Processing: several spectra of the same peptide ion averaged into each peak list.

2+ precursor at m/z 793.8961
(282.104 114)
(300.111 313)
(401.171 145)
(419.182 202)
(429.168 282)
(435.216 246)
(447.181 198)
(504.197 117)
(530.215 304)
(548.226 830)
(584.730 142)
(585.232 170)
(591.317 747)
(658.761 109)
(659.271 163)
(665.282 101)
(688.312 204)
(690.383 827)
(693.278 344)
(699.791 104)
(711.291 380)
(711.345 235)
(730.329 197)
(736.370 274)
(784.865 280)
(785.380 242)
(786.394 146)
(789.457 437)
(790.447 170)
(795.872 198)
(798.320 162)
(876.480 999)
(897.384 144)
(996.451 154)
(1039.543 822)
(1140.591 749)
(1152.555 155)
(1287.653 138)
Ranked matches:
1. DPSFTYSVVRPTAF [99%]
Modified residues: none; Chemical formula: C74H107N17O22; Calculated mass: 1585.7777 Da; Intensity explained: 82%; Organism: Zea mays; Residues whose order the peaks leave open: P2-S3, P11-A13
Fragment annotation: y8+ at 876.480, b5+ at 548.226, y6+ at 690.383, y9+ at 1039.543, y10+ at 1140.591, y5+ at 591.317, y7+ at 789.457, b6+ at 711.291, b6-H2O+ at 693.278, b3+ at 300.111, b5-H2O+ at 530.215, b4-H2O+ at 429.168, y13++ at 736.370, y4+ at 435.216, prec-NH3++ at 785.380, b13++ at 711.345, a4+ at 419.182, b4+ at 447.181, y7+ 13C at 790.447, b7+ at 798.320, b10+ at 1152.555, b9+ at 996.451, b8+ at 897.384, y11+ at 1287.653, b3-H2O+ at 282.104

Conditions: The sample derives from Zea mays. Fragmentation = CID.